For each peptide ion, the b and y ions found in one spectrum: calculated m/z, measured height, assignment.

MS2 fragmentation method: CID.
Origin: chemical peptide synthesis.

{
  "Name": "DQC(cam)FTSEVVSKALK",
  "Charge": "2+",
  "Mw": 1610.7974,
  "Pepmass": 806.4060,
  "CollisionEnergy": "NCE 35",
  "mz_values": [1496.778,1465.699,1368.719,1352.615,1281.578,1208.688,1153.483,1066.451,1061.620,967.383,960.572,873.540,868.314,748.893,744.498,733.353,684.863,676.811,652.240,645.429,641.293,551.192,546.361,531.314,459.329,437.274,404.123,331.234,260.197,244.093],
  "intensity_values": [1,23,32,15,6,59,7,13,100,15,73,25,8,98,41,5,79,15,12,42,8,5,47,2,9,2,27,14,7,9],
  "assignment": ["y13","b13","y12","b12","b11","y11","b10","b9","y10","b8","y9","y8","b7","y13++","y7","b13++","y12++","b12++","b5","y6","b11++","b4","y5","y10++","y4","y8++","b3","y3","y2","b2"]
}

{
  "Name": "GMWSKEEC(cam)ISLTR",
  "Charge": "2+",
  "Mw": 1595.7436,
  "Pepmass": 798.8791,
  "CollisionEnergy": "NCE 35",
  "mz_values": [1422.639,1408.689,1321.592,1222.610,1208.507,1135.578,1121.475,1008.391,1007.483,878.440,848.361,770.368,749.397,719.318,711.823,704.848,661.299,611.808,604.757,590.276,589.367,568.292,561.241,504.699,504.245,476.283,462.181,424.684,389.251,375.202,375.149,360.163,276.167],
  "intensity_values": [3,5,2,28,4,27,15,36,100,50,12,17,36,16,4,52,2,24,2,4,12,14,1,4,4,28,13,1,6,7,7,1,4],
  "assignment": ["b12","y11","b11","y10","b10","y9","b9","b8","y8","y7","b7","y12++","y6","b6","b12++","y11++","b11++","y10++","b10++","b5","y5","y9++","b9++","b8++","y8++","y4","b4","b7++","y3","y6++","b3","b6++","y2"]
}

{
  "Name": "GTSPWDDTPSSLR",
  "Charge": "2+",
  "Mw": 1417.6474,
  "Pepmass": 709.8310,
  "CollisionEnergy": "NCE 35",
  "mz_values": [1361.633,1260.585,1244.543,1173.553,1131.459,1076.501,1044.427,957.395,890.421,860.342,775.394,759.294,681.320,660.367,644.267,630.796,587.280,559.320,538.754,529.241,462.267,388.201,375.235,343.161,288.203,246.108],
  "intensity_values": [1,1,3,6,1,3,1,1,10,11,11,4,4,9,5,46,100,24,2,2,1,1,2,1,1,1],
  "assignment": ["y12","y11","b12","y10","b11","y9","b10","b9","y8","b8","y7","b7","y12++","y6","b6","y11++","y10++","y5","y9++","b5","y4","y7++","y3","b4","y2","b3"]
}

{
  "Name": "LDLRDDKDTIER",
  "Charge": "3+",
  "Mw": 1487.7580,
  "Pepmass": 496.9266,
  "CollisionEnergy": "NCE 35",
  "mz_values": [1072.527,991.469,971.479,876.442,856.452,761.415,728.357,688.344,657.830,633.320,630.831,613.330,593.309,574.289,536.767,518.293,486.243,438.725,428.730,417.246,381.211,364.682,342.202,317.164,307.169,304.162,259.650,249.655,229.118,209.126,175.119,152.584],
  "intensity_values": [1,1,1,1,4,1,13,22,4,54,31,78,2,3,8,38,23,100,14,16,22,1,1,1,1,7,1,1,6,2,6,1],
  "assignment": ["b9","y8","b8","y7","b7","y6","b6","y11++","b11++","y5","y10++","b5","b10++","y9++","b9++","y4","b8++","y7++","b7++","y3","y6++","b6++","b3","y5++","b5++","y2","y4++","b4++","b2","y3++","y1","y2++"]
}

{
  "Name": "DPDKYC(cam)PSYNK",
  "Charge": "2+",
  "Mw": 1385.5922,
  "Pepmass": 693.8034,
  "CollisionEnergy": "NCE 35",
  "mz_values": [1271.573,1240.494,1174.520,1126.451,1059.493,963.388,931.398,876.356,779.303,768.334,636.290,620.751,619.272,608.304,587.763,563.729,530.250,511.251,482.197,466.203,456.209,424.219,390.155,384.671,328.114,310.140,261.156,213.087],
  "intensity_values": [1,1,1,2,2,1,9,1,3,4,100,1,2,6,5,1,7,1,1,1,2,1,1,1,1,1,1,1],
  "assignment": ["y10","b10","y9","b9","y8","b8","y7","b7","b6","y6","y10++","b10++","b5","y5","y9++","b9++","y8++","y4","b8++","y7++","b4","y3","b6++","y6++","b3","b5++","y2","b2"]
}

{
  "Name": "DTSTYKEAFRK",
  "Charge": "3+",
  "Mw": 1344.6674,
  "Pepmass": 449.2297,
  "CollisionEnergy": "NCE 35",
  "mz_values": [941.520,896.400,825.362,778.457,696.320,650.362,615.828,600.288,568.225,565.304,522.238,521.788,471.264,450.282,413.185,405.162,389.732,348.664,325.685,304.114,303.214,261.163,225.645,217.082,152.111,147.113],
  "intensity_values": [1,1,3,1,1,3,5,4,1,100,13,18,7,1,1,5,3,1,1,1,1,14,1,11,1,1],
  "assignment": ["y7","b8","b7","y6","b6","y5","y10++","b10++","b5","y9++","b9++","y8++","y7++","y3","b7++","b4","y6++","b6++","y5++","b3","y2","y4++","y3++","b2","y2++","y1"]
}

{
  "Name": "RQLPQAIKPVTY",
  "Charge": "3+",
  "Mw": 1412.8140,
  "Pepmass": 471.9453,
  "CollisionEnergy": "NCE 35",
  "mz_values": [935.578,919.525,807.484,791.466,720.429,694.399,629.364,623.362,616.877,566.353,565.334,508.792,495.304,479.250,460.266,404.245,398.251,396.237,382.197,360.718,347.703,312.185,304.176,285.167,283.129,248.156,199.629,182.081,143.087],
  "intensity_values": [1,1,11,15,11,8,1,8,100,35,2,6,4,3,13,11,16,7,1,9,21,17,1,1,11,2,1,26,1],
  "assignment": ["b8","y8","b7","y7","y6","b6","y11++","b5","b11++","b10++","y10++","y9++","b4","y4","y8++","b7++","b3","y7++","y3","y6++","b6++","b5++","y5++","b2","y2","b4++","b3++","y1","b2++"]
}